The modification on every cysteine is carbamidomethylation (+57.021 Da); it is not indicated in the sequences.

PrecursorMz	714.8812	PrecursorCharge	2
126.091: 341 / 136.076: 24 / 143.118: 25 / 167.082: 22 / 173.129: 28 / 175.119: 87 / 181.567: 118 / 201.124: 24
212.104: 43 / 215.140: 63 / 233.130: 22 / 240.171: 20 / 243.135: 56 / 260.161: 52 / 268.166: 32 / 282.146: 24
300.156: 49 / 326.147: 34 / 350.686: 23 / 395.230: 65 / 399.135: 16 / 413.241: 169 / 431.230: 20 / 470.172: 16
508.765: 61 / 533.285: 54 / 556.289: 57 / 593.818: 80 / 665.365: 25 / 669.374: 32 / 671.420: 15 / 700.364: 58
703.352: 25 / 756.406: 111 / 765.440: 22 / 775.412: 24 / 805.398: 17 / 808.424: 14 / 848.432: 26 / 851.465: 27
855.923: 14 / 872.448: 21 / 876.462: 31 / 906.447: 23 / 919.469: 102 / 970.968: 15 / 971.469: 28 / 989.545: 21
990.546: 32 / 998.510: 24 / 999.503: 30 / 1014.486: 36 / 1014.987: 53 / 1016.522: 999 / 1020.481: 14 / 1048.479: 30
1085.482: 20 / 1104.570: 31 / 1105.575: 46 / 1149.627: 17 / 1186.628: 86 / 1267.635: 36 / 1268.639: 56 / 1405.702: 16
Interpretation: LEK[Acetyl]PYSISFFR
P(correct): 0.99
Alternative assignments: none
Modified residues: acetylation on K3
Formula: C69H101N15O18
Monoisotopic mass: 1427.7449 Da
Explained intensity: 69%
Bond coverage: 7 of 10
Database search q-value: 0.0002
From protein: E3 ubiquitin-protein ligase UBR1 (UBR1, P19812)
Location: 1423-1433
Organism: Saccharomyces cerevisiae
Peak assignments:
175.119 → y1
556.289 → y4
669.374 → y5
756.406 → y6
919.469 → y7
1016.522 → y8
508.765 → y8(2+)
1186.628 → y9
593.818 → y9(2+)
243.135 → b2
413.241 → b3
998.510 → y8-H2O
999.503 → y8-NH3
395.230 → b3-H2O
215.140 → a2
173.129 → internal SI-CO
201.124 → internal SI
240.171 → internal K[Acetyl]P-CO
268.166 → internal K[Acetyl]P
282.146 → internal EK[Acetyl]-H2O
300.156 → internal EK[Acetyl]
431.230 → internal K[Acetyl]PY
126.091 → Imm-K(ac)-NH3
136.076 → Imm-Y
143.118 → Imm-K(ac)

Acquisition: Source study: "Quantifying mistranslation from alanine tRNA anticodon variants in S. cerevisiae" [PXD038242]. The sample originates from Saccharomyces cerevisiae. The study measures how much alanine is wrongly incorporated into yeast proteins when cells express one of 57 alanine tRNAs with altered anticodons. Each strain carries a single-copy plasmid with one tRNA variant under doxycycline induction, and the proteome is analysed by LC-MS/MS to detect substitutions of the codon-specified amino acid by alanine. Sample details: material: cells; medium: medium lacking leucine and uracil. Digest: trypsin. Fragmentation by HCD; spectra measured on Orbitrap Eclipse.